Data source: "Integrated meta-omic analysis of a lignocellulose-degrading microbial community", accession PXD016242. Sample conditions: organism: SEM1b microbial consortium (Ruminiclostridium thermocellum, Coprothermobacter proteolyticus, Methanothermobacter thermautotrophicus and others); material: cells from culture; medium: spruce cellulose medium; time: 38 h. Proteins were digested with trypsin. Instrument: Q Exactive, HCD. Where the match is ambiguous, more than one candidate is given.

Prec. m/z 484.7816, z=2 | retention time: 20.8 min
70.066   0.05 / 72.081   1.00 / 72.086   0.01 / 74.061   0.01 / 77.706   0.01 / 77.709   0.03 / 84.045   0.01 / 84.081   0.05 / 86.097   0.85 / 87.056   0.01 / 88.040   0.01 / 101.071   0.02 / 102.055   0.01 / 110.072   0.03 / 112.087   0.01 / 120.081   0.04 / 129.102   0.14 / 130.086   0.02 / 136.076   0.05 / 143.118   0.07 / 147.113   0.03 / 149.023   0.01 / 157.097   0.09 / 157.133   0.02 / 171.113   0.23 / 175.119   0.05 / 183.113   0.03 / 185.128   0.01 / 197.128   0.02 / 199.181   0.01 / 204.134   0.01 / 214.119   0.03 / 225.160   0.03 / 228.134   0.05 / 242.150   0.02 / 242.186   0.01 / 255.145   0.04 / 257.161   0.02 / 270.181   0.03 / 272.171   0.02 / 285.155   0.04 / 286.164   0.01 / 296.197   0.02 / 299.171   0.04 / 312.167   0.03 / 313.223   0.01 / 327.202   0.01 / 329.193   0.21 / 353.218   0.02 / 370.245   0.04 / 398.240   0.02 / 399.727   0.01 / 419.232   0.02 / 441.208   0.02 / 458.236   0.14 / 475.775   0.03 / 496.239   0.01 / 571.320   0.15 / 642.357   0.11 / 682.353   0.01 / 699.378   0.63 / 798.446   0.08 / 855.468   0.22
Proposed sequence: LGVGAIEGPR
Posterior probability: 0.99
Calculated monoisotopic mass: 967.5451 Da
Precursor error: +3.7 ppm
Bonds covered: 9 of 9
Precursor neutral mass: 967.549 Da
Peak assignments: 70.066 -> Imm-P; 72.081 -> Imm-V; 84.045 -> Imm-E-H2O; 86.097 -> Imm-L/I; 102.055 -> Imm-E; 112.087 -> Imm-R-NH3; 129.102 -> internal-GV-CO; 143.118 -> a2; 157.097 -> internal-GV; 157.133 -> internal-AI-CO; 171.113 -> b2; 175.119 -> y1; 185.128 -> internal-AI; 214.119 -> internal-GVG; 228.134 -> internal-VGA; 242.150 -> internal-GAI; 242.186 -> a3; 255.145 -> y2-NH3; 270.181 -> b3; 272.171 -> y2; 285.155 -> internal-GVGA; 286.164 -> y5²⁺; 312.167 -> y3-NH3; 327.202 -> b4; 329.193 -> y3; 370.245 -> a5; 398.240 -> b5; 399.727 -> y8²⁺; 419.232 -> y9-H2O²⁺; 441.208 -> y4-NH3; 458.236 -> y4; 475.775 -> prec-H2O²⁺; 571.320 -> y5; 642.357 -> y6; 682.353 -> y7-NH3; 699.378 -> y7; 798.446 -> y8; 855.468 -> y9